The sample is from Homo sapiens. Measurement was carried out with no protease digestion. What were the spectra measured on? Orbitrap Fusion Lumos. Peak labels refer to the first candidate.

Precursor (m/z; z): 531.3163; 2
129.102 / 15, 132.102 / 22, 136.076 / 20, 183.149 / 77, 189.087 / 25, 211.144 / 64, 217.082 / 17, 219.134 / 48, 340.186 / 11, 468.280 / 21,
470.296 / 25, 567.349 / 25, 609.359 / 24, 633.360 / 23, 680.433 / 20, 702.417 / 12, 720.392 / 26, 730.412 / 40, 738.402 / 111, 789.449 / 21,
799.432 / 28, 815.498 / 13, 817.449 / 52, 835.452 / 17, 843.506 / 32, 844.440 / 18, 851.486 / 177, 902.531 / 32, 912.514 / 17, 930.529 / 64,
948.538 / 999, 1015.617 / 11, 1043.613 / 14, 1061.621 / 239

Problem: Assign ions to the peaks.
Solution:
y1 +L: 132.102
y2 +S: 219.134
y5 +KVY: 609.359
y6 +E: 738.402
y7 +L: 851.486
y8 +P: 948.538
b2 +LP: 211.144
b6: 680.433
b8 +YS: 930.529
y6-H2O: 720.392
b8-H2O: 912.514
a2: 183.149
a8: 902.531
precursor: 1061.621
PLE internal: 340.186
PLEK internal: 468.280
LEKV internal: 470.296
PLEKV internal: 567.349
PLEKVY internal: 730.412
imm Y: 136.076

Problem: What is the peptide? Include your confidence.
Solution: LPLEKVYSL
Match probability: 0.95

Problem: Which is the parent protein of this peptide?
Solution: Kelch-like protein 22 (KLHL22, Q53GT1), residues 191 to 199.

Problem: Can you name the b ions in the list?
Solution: b2, b6 and b8.